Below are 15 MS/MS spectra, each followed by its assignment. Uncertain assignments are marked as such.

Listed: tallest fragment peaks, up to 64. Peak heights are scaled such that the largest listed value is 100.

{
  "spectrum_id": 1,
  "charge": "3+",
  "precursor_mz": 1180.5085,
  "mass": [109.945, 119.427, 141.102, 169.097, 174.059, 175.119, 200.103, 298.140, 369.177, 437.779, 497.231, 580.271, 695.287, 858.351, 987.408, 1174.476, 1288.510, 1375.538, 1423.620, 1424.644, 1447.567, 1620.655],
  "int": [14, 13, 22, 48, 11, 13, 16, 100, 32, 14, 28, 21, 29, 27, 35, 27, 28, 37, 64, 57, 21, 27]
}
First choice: LDVNGAHAESAASAEPAEAQSSASDWEYDEFER
Match probability: 0.90
Molecular formula: C149H215N41O60; Calculated monoisotopic mass: 3538.5033 Da; Intensity explained: 77%; Source protein: Chemotaxis protein CheA (cheA, P29072); Precursor neutral mass: 3538.504 Da
Peak identities: 298.14 internal-AEP, 1423.62 b15, 169.10 internal-PA, 1375.54 y10, 987.41 y7, 369.18 internal-AEPA, 695.29 y5, 1288.51 y9, 497.23 internal-PAEAQ, 858.35 y6, 1620.66 y13, 141.10 internal-PA-CO, 580.27 y4, 200.10 internal-AQ, 175.12 y1

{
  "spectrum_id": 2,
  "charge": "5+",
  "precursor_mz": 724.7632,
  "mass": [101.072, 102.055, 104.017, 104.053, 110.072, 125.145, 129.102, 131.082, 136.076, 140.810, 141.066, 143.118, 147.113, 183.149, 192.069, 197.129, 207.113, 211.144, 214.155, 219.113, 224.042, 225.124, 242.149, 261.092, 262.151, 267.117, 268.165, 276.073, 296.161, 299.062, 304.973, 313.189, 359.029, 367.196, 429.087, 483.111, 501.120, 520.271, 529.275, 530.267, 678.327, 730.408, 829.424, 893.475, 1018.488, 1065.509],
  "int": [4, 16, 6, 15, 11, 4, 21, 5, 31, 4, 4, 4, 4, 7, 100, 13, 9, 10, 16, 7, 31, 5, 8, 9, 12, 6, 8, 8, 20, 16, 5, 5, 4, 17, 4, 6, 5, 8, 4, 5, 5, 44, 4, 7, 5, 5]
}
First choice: QLAAYMEASAVSGGHQVLKPADKQDMYPLSSAQK
Match probability: 0.60
Precursor neutral mass: 3618.780 Da
Peak identities: 730.41 y7, 136.08 imm. Y, 129.10 y1-H2O, 296.16 b3-NH3, 367.20 b4-NH3, 102.06 imm. E, 214.16 a2, 104.05 imm. M, 110.07 imm. H, 242.15 b2, 520.27 y5, 893.48 y8, 678.33 b6, 225.12 b2-NH3, 313.19 b3, 101.07 a1, 529.28 b5-H2O, 147.11 y1

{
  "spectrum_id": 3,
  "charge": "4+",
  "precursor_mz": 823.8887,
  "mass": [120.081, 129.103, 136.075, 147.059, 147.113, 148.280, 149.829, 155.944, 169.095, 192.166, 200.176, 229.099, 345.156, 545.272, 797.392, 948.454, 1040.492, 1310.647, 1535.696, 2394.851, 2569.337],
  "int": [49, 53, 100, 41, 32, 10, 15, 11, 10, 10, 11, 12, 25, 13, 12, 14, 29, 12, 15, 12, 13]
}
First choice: IGC[+71.0371]M[+15.9949]IAATTTYPMTSKPEDVFAAMENERK
Match probability: 0.55
Precursor neutral mass: 3291.526 Da
Peak identities: 136.08 imm. Y, 129.10 y1-H2O, 120.08 imm. F, 147.11 y1, 1040.49 y18^2+, 345.16 b3, 1535.70 y13, 948.45 y8, 545.27 internal-PMTSK, 229.10 internal-PM

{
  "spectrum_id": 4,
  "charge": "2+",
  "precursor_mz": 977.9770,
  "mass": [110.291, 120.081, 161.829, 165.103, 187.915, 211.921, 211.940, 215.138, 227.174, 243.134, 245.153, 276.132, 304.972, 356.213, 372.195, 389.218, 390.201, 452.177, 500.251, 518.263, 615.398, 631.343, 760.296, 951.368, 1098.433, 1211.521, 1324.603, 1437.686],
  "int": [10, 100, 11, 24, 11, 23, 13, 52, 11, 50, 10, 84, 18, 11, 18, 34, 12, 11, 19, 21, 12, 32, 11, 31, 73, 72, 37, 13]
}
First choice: EIFQLLLFC[+71.0371]QDEEEK
Match probability: 0.90
Source protein: Putative phosphatase YkrA (ykrA, Q45494); Precursor neutral mass: 1953.939 Da
Peak identities: 120.08 imm. F, 276.13 internal-FQ, 1098.43 y8, 1211.52 y9, 215.14 a2, 243.13 b2, 1324.60 y10, 389.22 internal-IFQ, 631.34 b5, 951.37 y7, 518.26 b4, 500.25 b4-H2O, 372.20 b3-H2O, 1437.69 y11, 390.20 b3, 760.30 y6-NH3, 227.17 internal-LL

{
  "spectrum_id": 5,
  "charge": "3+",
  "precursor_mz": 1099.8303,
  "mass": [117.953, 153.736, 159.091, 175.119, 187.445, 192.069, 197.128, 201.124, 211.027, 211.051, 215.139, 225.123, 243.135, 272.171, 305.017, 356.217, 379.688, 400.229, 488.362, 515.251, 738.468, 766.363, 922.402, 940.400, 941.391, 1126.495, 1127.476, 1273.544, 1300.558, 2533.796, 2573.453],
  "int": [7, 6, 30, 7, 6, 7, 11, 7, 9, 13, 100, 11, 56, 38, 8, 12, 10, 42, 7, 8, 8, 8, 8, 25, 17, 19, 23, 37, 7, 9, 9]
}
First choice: EILSDWQTGMHAGGGWNALFWC[+71.0371]NHDQPR
Match probability: 0.90
Source protein: Trehalose-6-phosphate hydrolase (treA, P39795); Precursor neutral mass: 3296.469 Da
Peak identities: 215.14 a2, 243.14 b2, 400.23 y3, 272.17 y2, 1273.54 y9, 159.09 imm. W, 940.40 y7, 1126.50 y8, 356.22 b3, 225.12 b2-H2O, 766.36 y6, 515.25 y4, 922.40 y7-H2O, 175.12 y1, 201.12 internal-LS

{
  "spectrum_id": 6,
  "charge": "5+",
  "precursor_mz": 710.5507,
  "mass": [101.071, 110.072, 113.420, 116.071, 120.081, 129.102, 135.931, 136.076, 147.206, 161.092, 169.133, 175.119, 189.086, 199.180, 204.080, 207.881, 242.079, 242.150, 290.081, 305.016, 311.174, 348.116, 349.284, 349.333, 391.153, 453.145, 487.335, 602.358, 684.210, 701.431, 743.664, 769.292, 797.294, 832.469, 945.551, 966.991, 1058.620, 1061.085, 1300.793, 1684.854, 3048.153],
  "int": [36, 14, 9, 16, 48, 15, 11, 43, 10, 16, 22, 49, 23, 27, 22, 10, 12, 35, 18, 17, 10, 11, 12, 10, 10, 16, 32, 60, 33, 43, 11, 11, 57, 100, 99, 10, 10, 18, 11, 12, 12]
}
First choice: GC[+71.0371]DC[+71.0371]YIIQSTSDPVNEHIMELLIMVDALKR
Match probability: 0.90
Source protein: Ribose-phosphate pyrophosphokinase (prs, P14193); Precursor neutral mass: 3547.717 Da
Peak identities: 832.47 y7, 945.55 y8, 602.36 y5, 797.29 b6, 175.12 y1, 136.08 imm. Y, 701.43 y6, 101.07 imm. Q, 242.15 internal-IQ, 684.21 b5, 487.34 y4, 189.09 internal-ST, 204.08 a2, 1061.09 y18^2+, 290.08 internal-C[+71.0371]D, 453.15 internal-DC[+71.0371]Y, 161.09 internal-ST-CO, 110.07 imm. H

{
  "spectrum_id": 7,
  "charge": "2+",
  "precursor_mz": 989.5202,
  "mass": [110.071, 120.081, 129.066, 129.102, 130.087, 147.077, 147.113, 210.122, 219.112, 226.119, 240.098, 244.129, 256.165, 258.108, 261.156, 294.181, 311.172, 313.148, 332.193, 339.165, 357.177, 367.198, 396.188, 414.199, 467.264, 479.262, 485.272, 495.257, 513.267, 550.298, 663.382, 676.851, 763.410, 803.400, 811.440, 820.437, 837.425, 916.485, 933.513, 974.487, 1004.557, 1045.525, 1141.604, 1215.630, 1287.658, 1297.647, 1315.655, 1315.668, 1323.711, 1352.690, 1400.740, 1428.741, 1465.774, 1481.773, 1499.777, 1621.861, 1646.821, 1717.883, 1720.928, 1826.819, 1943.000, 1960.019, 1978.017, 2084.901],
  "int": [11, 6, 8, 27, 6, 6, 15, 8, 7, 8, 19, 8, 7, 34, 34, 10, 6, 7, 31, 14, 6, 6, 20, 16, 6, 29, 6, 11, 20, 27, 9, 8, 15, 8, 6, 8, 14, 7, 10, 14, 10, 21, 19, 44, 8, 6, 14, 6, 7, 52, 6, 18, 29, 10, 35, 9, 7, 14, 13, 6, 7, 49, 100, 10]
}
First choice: EQVGVIHGIAHC[+71.0371]IAFANK
Match probability: 0.90
Source protein: Enoyl-[acyl-carrier-protein] reductase [NADH] FabI (fabI, P54616); Precursor neutral mass: 1977.026 Da
Peak identities: 1352.69 y12, 1215.63 y11, 1499.78 b14, 261.16 y2, 258.11 b2, 332.19 y3, 1465.77 y13, 479.26 y4, 550.30 y5, 129.10 y1-H2O, 1045.53 y9, 396.19 b4-H2O, 513.27 b5, 1141.60 b11, 240.10 b2-H2O, 1428.74 b13, 414.20 b4, 147.11 y1, 763.41 b7, 339.17 b3-H2O, 1315.66 b12, 1717.88 b16, 974.49 y8, 837.43 y7, 1720.93 y16, 495.26 b5-H2O, 110.07 imm. H, 1004.56 b10, 933.51 b9, 1481.77 b14-H2O, 663.38 y6, 1621.86 y15, 244.13 y2-NH3, 803.40 b8-NH3, 820.44 b8, 1287.66 a12, 676.85 y12^2+, 256.17 internal-VGV, 219.11 internal-AF, 485.27 a5, 357.18 b3, 1297.65 b12-H2O, 467.26 b9^2+, 130.09 y1-NH3, 811.44 y15^2+, 1400.74 a13, 120.08 imm. F

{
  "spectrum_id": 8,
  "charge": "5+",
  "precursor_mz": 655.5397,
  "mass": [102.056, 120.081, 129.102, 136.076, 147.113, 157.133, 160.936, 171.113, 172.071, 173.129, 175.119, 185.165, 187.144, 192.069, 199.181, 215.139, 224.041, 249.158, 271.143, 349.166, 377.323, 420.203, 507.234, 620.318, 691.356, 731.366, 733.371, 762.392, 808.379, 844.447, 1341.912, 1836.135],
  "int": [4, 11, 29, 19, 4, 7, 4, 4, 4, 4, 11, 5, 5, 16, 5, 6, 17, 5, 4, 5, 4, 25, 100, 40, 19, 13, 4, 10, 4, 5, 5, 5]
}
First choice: LKEELNIPVMHDDQHGTAVVTLAAAISAC[+71.0371]R
Match probability: 0.60
Precursor neutral mass: 3272.662 Da
Peak identities: 507.23 y4, 620.32 y5, 420.20 y3, 691.36 y6, 175.12 y1, 762.39 y7, 215.14 internal-TL, 187.14 internal-TL-CO, 349.17 y2, 102.06 imm. E, 171.11 internal-AV

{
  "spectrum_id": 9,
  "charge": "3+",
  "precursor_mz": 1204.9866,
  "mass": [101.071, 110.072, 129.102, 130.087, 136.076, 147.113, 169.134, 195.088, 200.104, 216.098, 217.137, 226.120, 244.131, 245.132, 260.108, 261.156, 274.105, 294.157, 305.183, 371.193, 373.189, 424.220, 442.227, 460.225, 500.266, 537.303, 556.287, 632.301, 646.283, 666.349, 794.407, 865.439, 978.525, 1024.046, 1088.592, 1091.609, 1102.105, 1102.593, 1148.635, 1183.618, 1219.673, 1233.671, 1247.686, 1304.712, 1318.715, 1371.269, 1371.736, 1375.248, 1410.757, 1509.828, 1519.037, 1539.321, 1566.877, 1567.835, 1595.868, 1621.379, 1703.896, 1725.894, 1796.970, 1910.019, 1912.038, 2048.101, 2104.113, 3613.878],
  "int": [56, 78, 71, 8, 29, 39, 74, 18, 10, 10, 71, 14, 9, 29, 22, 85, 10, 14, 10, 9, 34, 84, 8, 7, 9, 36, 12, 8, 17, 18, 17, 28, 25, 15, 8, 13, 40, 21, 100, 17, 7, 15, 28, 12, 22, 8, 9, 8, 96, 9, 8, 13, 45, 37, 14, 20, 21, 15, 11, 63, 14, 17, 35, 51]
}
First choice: LMQSGEIINLILRDEAIHGVYVGLLAQEIYNK
Match probability: 0.99
Molecular formula: C163H266N42O48S; Calculated monoisotopic mass: 3611.9385 Da; Intensity explained: 77%; Source protein: Ribonucleoside-diphosphate reductase subunit beta (nrdF, P50621); Precursor neutral mass: 3611.938 Da
Peak identities: 1148.64 y10, 1410.76 y12, 261.16 y2, 424.22 y3, 110.07 imm. H, 217.14 a2, 129.10 y1-H2O, 1910.02 b17, 101.07 imm. Q, 1566.88 y14, 1102.11 b20^2+, 147.11 y1, 537.30 y4, 2104.11 b19, 373.19 b3, 136.08 imm. Y, 245.13 b2, 865.44 y7, 1247.69 y11, 978.53 y8, 260.11 internal-MQ, 1703.90 y15, 666.35 y5, 195.09 internal-HG, 646.28 b6, 794.41 y6, 1183.62 b21^2+, 1024.05 b18^2+, 1725.89 b15, 294.16 internal-HGV, 1091.61 y9, 1796.97 b16, 200.10 internal-AQ, 274.11 internal-SGE, 216.10 internal-QS, 1509.83 y13, 371.19 internal-QEI, 244.13 y2-NH3, 130.09 y1-NH3, 1371.27 y24^2+, 442.23 internal-LAQE, 460.23 b4

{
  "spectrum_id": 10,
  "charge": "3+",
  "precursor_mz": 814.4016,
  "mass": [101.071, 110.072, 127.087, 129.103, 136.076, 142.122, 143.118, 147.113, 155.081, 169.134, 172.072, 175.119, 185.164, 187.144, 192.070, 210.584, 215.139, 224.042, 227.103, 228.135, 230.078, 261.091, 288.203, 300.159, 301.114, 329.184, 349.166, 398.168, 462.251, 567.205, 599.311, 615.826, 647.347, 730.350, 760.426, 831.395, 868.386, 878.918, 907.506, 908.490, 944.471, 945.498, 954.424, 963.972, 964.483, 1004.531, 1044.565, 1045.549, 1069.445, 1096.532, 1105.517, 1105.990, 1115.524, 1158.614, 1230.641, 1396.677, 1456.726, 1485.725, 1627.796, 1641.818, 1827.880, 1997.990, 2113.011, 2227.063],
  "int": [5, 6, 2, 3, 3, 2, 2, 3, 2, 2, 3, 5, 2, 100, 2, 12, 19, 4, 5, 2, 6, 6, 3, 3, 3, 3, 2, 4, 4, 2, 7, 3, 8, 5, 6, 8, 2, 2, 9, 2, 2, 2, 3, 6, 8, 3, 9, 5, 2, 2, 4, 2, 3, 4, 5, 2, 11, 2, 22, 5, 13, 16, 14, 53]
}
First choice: TINDAVADRPDDLTITMHIC[+71.0371]R
Match probability: 0.90
Source protein: Uncharacterized protein YxjH (yxjH, P42319); Precursor neutral mass: 2440.183 Da
Peak identities: 187.14 a2, 2227.06 y19, 215.14 b2, 1997.99 y17, 2113.01 y18, 1827.88 y15, 831.40 y6, 599.31 y4, 230.08 internal-ND, 110.07 imm. H, 963.97 y16^2+, 175.12 y1, 730.35 y5, 1641.82 y13, 1105.52 y19-NH3^2+, 1158.61 y9, 462.25 y3, 301.11 internal-NDA, 329.18 b3, 300.16 y4^2+, 228.14 internal-IN, 944.47 y7, 878.92 y14^2+, 1485.73 y12, 1396.68 b13, 349.17 y2

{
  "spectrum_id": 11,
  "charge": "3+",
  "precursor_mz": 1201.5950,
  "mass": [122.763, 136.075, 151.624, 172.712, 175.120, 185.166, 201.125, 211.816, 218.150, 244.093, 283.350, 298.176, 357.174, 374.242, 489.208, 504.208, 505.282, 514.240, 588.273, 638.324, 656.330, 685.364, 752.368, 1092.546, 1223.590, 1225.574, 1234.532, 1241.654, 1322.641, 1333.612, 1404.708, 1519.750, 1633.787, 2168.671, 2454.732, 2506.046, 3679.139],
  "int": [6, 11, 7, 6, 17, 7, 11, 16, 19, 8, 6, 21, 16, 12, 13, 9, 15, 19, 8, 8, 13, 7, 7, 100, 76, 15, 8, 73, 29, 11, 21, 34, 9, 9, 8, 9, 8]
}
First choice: AARPM[+15.9949]M[+15.9949]TEGGSIVTLTYLGGELVMPNYNVMGVAK
Match probability: 0.90
Molecular formula: C156H256N40O49S4; Calculated monoisotopic mass: 3601.7653 Da; Intensity explained: 61%; Source protein: Enoyl-[acyl-carrier-protein] reductase [NADH] FabI (fabI, P54616); Precursor neutral mass: 3601.763 Da
Peak identities: 1092.55 y10, 1223.59 y11, 1241.65 y23^2+, 1322.64 y12, 218.15 y2, 357.17 internal-LGGE, 505.28 y5, 489.21 b9^2+, 374.24 y4, 201.13 y2-NH3, 1333.61 b13, 136.08 imm. Y, 244.09 internal-EGG, 588.27 internal-PNYNV, 1234.53 b12

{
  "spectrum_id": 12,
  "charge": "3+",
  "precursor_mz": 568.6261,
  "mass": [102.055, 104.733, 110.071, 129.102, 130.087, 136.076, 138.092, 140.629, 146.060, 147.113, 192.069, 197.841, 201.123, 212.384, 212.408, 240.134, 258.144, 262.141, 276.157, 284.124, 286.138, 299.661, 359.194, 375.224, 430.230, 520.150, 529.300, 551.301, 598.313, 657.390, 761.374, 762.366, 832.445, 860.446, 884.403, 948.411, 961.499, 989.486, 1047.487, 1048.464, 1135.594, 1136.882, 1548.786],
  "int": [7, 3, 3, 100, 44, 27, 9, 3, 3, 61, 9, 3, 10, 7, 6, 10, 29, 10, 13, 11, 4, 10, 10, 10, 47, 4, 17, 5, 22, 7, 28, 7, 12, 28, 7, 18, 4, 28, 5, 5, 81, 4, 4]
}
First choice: IERDTM[+15.9949]GEVKVPADK
Match probability: 0.90
Molecular formula: C71H122N20O26S; Calculated monoisotopic mass: 1702.8560 Da; Intensity explained: 44%; Source protein: Fumarate hydratase class II (fumC, P07343); Precursor neutral mass: 1702.856 Da
Peak identities: 129.10 y1-H2O, 147.11 y1, 430.23 y4, 130.09 y1-NH3, 948.41 b8, 529.30 y5, 284.12 internal-PAD, 262.14 y2, 102.06 imm. E, 657.39 y6, 1047.49 b9

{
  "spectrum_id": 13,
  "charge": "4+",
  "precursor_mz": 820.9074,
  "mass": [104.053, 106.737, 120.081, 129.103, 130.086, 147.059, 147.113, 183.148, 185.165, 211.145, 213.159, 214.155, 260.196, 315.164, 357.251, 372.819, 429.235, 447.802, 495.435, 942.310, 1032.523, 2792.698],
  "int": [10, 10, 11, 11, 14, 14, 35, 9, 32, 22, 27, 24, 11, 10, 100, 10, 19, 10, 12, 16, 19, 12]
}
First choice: LVSEVLESNGSTSQASIC[+71.0371]ASTLAMMDAGVPIK
Match probability: 0.60
Precursor neutral mass: 3279.600 Da
Peak identities: 357.25 y3, 147.11 y1, 185.17 a2, 213.16 b2, 211.15 internal-PI, 1032.52 y10, 429.24 b4, 130.09 y1-NH3, 260.20 y2, 129.10 y1-H2O, 104.05 imm. M, 183.15 internal-PI-CO

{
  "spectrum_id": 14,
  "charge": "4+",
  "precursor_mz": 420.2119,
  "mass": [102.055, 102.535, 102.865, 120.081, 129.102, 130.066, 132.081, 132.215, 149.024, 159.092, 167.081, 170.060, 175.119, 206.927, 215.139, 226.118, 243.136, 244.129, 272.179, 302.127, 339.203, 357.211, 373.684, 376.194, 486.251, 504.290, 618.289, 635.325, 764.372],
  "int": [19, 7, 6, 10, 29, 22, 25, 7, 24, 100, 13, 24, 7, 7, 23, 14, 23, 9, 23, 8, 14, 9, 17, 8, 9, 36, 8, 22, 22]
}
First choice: DKLEEWIEMSNRK
Match probability: 0.99
Molecular formula: C72H116N20O24S; Calculated monoisotopic mass: 1676.8192 Da; Intensity explained: 55%; Source protein: General stress protein 13 (yugI, P80870); Precursor neutral mass: 1676.818 Da
Peak identities: 159.09 imm. W, 504.29 y4, 129.10 y1-H2O, 635.33 y5, 764.37 y6, 102.06 imm. E, 373.68 y6-H2O^2+, 226.12 b2-H2O, 339.20 b3-H2O, 244.13 b2, 486.25 b4, 357.21 b3

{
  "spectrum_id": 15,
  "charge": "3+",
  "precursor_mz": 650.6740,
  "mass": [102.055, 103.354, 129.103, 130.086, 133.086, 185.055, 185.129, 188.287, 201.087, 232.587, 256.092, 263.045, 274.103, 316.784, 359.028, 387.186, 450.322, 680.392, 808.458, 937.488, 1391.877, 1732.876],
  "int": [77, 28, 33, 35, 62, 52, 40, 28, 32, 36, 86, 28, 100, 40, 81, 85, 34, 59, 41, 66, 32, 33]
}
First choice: DSALIAEALEEGASGYLLK
Match probability: 0.90
Molecular formula: C86H140N20O31; Calculated monoisotopic mass: 1948.9993 Da; Intensity explained: 64%; Source protein: Transcriptional regulatory protein LnrK (lnrK, P94439); Precursor neutral mass: 1949.000 Da
Peak identities: 274.10 b3, 256.09 b3-H2O, 387.19 b4, 102.06 imm. E, 937.49 y9, 680.39 y6, 185.06 b2-H2O, 808.46 y8, 185.13 internal-AL, 130.09 y1-NH3, 129.10 y1-H2O, 201.09 internal-AE

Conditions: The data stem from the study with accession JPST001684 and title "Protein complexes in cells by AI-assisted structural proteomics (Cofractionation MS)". The material is from Bacillus subtilis subsp. subtilis str. 168. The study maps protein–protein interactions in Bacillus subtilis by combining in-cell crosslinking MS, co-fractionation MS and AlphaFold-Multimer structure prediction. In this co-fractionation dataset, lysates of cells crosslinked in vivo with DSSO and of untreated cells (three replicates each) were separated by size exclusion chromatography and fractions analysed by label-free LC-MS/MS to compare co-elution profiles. The peptides come from proteins digested with trypsin. Measurements were performed with Q Exactive as the instrument.